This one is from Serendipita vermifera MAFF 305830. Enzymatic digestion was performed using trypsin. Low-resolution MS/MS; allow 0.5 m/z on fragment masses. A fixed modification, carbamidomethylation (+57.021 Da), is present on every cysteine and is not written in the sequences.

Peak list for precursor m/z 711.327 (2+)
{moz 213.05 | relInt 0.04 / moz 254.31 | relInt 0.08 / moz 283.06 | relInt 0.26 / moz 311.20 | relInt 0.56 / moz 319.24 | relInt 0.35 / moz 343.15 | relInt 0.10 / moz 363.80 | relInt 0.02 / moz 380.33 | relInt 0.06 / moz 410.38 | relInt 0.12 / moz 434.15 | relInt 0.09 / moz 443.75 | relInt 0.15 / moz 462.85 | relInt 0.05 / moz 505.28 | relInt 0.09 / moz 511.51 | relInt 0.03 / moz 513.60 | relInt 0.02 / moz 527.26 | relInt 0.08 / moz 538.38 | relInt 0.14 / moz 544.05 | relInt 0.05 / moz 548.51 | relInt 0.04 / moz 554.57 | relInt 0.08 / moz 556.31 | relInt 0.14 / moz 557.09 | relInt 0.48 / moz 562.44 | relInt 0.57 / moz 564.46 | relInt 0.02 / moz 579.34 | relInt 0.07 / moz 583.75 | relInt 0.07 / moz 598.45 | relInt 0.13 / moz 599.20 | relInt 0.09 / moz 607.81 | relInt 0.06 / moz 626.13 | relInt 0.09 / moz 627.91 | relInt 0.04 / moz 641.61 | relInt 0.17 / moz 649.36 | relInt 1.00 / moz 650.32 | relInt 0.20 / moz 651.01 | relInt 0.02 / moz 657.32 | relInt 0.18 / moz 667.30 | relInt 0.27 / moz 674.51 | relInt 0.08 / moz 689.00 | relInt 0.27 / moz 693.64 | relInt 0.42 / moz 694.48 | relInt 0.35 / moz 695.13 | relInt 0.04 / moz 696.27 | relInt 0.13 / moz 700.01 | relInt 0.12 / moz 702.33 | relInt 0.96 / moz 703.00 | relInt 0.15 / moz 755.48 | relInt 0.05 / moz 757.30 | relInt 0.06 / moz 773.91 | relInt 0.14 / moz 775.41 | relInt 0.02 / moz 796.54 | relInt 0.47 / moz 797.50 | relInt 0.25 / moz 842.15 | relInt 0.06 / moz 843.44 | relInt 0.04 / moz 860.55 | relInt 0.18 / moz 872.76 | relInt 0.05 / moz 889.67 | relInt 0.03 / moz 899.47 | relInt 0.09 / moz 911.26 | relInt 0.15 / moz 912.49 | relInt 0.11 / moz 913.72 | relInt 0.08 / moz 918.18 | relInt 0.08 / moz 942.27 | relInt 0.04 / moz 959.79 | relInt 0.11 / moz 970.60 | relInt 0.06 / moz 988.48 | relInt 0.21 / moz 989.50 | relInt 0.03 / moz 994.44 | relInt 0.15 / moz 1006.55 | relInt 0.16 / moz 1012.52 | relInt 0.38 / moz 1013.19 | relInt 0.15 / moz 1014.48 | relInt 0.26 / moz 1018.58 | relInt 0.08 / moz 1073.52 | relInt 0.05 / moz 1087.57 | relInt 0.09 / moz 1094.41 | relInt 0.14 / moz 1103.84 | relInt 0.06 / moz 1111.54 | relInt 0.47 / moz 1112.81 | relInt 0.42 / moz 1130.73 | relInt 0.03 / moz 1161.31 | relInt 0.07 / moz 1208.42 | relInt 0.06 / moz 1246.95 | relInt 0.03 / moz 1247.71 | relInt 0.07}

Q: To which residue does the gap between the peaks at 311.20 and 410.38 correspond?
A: Spacing 99.18 -> valine (V), residue mass 99.07.

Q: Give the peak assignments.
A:
319.24	y3 +GSR
434.15	y4 +D
505.28	y5 +A
562.44	y6 +G
649.36	y7 +S
796.54	y8 +F
1012.52	y10 +TD
1111.54	y11 +V
556.31	y11^2
311.20	b2 +FY
410.38	b3 +V
860.55	b7
988.48	b9 +GA
1247.71	b12 +DGS
755.48	b6-18
843.44	b7-17
899.47	b8-18
970.60	b9-18
598.45	a5
702.33	parent-18^2
650.32	y7+i
797.50	y8+i
989.50	b9+i

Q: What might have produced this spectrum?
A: FYVTDFSGADGSR
Estimated probability: 99%

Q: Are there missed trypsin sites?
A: Missed sites: 0.

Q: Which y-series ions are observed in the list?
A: y3, y4, y5, y6, y7, y8, y10 and y11.

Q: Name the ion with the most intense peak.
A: That peak, m/z 649.36, is y7: the last 7 residues (SGADGSR), charge 1+.